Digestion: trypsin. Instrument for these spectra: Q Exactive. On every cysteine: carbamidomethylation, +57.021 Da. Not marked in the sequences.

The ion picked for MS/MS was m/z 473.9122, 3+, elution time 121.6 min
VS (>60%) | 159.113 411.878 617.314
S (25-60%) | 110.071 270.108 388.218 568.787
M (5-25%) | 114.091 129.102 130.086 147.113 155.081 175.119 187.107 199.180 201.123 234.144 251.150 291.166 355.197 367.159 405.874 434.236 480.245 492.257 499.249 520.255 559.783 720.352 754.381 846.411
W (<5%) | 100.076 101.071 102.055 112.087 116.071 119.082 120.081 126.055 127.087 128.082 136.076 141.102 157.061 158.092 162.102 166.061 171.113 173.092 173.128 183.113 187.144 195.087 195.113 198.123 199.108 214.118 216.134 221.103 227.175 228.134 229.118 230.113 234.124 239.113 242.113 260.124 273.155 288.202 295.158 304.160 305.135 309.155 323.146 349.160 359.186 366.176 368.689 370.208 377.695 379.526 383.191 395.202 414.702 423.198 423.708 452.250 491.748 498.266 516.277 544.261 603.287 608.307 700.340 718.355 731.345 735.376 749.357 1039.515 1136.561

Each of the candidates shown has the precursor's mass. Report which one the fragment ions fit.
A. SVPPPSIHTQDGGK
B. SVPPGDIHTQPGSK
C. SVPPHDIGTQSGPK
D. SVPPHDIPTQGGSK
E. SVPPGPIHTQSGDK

Chosen: B (SVPPGDIHTQPGSK).

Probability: 0.99
Marked peaks:
m/z 147.113: y_1
m/z 234.144: y_2
m/z 291.166: y_3
m/z 388.218: y_4
m/z 516.277: y_5
m/z 754.381: y_7
m/z 377.695: y_7^2
m/z 434.236: y_8^2
m/z 491.748: y_9^2
m/z 1039.515: y_10
m/z 520.255: y_10^2
m/z 1136.561: y_11
m/z 568.787: y_11^2
m/z 379.526: y_11^3
m/z 411.878: y_12^3
m/z 187.107: b_2
m/z 129.102: y_1-18
m/z 130.086: y_1-17
m/z 216.134: y_2-18
m/z 273.155: y_3-18
m/z 370.208: y_4-18
m/z 498.266: y_5-18
m/z 499.249: y_5-17
m/z 368.689: y_7-18^2
m/z 559.783: y_11-18^2
m/z 608.307: y_12-18^2
m/z 159.113: a_2
m/z 127.087: internal-PG-28
m/z 155.081: internal-PG
m/z 195.113: internal-PP
m/z 201.123: internal-DI-28
m/z 221.103: internal-HT-18
m/z 229.118: internal-DI
m/z 230.113: internal-TQ
m/z 239.113: internal-HT
m/z 242.113: internal-PGS
m/z 251.150: internal-IH
m/z 270.108: internal-PGD
m/z 366.176: internal-DIH
m/z 367.159: internal-PPGD
m/z 383.191: internal-PGDI
m/z 423.198: internal-GDIH
m/z 480.245: internal-PPGDI
m/z 101.071: Q immonium
m/z 110.071: H immonium